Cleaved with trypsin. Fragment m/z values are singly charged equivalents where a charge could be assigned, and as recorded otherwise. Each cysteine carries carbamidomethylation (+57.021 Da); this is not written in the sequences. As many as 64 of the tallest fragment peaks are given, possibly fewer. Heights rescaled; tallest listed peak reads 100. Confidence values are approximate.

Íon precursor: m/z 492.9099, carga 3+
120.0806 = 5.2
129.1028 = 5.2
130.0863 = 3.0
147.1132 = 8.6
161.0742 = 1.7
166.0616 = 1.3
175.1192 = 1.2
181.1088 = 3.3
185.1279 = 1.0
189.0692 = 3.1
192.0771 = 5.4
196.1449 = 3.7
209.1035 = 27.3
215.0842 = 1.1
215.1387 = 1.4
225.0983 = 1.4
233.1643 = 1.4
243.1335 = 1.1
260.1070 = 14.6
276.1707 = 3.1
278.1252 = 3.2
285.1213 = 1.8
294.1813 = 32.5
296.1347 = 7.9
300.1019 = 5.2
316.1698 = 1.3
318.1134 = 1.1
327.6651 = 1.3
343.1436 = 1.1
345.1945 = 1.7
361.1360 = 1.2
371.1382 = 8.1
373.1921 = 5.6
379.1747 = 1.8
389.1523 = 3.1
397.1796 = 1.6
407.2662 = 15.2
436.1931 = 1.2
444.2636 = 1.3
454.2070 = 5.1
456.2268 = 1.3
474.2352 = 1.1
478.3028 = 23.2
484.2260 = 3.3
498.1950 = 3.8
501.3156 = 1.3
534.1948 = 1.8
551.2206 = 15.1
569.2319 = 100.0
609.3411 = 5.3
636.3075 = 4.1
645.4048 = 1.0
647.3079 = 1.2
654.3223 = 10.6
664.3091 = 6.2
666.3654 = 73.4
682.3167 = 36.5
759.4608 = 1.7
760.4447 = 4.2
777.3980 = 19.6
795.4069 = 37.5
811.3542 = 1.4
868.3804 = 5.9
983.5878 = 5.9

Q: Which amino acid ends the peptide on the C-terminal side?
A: It is lysine (K).

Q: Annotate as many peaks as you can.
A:
y(1): 147.1132
y(2): 294.1813
y(3): 407.2662
y(4): 478.3028
y(5): 609.3411
y(6): 666.3654
y(7): 795.4069
b(2): 209.1035
b(3): 296.1347
b(4): 397.1796
b(5): 454.2070
b(6): 569.2319
b(6)(2+): 285.1213
b(7): 682.3167
b(8): 811.3542
b(9): 868.3804
y(1)-H2O: 129.1028
y(1)-NH3: 130.0863
y(2)-H2O: 276.1707
y(7)-H2O: 777.3980
b(3)-H2O: 278.1252
b(4)-H2O: 379.1747
b(5)-H2O: 436.1931
b(6)-H2O: 551.2206
b(7)-H2O: 664.3091
a(2): 181.1088
a(7): 654.3223
int(GM-CO): 161.0742
int(AL): 185.1279
int(GM): 189.0692
int(IE-CO): 215.1387
int(HS): 225.0983
int(IE): 243.1335
int(GMA): 260.1070
int(EGM-H2O): 300.1019
int(MAL): 316.1698
int(EGM): 318.1134
int(STGD): 361.1360
int(GMAL): 373.1921
int(EGMA): 389.1523
imm(F): 120.0806

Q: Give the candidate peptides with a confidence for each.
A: AHSTGDIEGMALFK
P(correct): 99%
Competing matches: none in contention

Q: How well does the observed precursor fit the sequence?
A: Calculation gives m/z 492.9099, hence an error of 0.0 ppm.